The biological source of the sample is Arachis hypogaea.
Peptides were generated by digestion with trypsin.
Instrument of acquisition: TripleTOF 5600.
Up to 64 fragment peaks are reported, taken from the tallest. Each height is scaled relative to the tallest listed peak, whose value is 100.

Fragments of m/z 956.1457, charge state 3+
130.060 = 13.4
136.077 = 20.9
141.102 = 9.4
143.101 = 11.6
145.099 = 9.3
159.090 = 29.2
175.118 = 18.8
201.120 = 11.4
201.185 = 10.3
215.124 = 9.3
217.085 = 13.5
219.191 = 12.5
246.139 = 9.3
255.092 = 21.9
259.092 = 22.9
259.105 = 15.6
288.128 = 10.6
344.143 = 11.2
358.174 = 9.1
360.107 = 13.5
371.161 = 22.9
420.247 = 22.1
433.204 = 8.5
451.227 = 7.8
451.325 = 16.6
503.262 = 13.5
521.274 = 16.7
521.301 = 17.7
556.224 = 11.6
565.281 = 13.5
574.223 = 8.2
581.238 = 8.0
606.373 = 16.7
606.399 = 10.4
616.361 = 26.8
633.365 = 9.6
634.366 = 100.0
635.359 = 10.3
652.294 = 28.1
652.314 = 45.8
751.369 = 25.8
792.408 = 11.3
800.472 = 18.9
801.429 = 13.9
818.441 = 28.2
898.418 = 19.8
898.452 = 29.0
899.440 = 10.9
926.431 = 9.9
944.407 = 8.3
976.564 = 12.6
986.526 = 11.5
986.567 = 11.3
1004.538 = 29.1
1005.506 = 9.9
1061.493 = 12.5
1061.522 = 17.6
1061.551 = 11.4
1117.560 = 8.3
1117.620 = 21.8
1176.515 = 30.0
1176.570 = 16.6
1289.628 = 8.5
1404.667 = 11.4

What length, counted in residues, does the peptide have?
A total of 21 residues.

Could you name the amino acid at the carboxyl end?
Arginine, i.e. R.

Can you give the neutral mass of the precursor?
2865.415 Da, which is the difference m/z − 1.00728 multiplied by 3.

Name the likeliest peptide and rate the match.
- (itraq8)-DTLPSWLTDEDLDYFVSNFER	almost certain

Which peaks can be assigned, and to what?
imm Y = 136.077 | imm W = 159.090 | y1 = 175.118 | internal-DLD = 344.143 | internal-DED = 360.107 | b1 = 420.247 | y3 = 451.227 | y4 = 565.281 | a3 = 606.373 | b3-H2O = 616.361 | b3 = 634.366 | y5 = 652.314 | y6 = 751.369 | b5 = 818.441 | y7 = 898.452 | b6-H2O = 986.526 | b6 = 1004.538 | y8 = 1061.493 | b7 = 1117.620 | y9 = 1176.515 | y10 = 1289.628 | y11 = 1404.667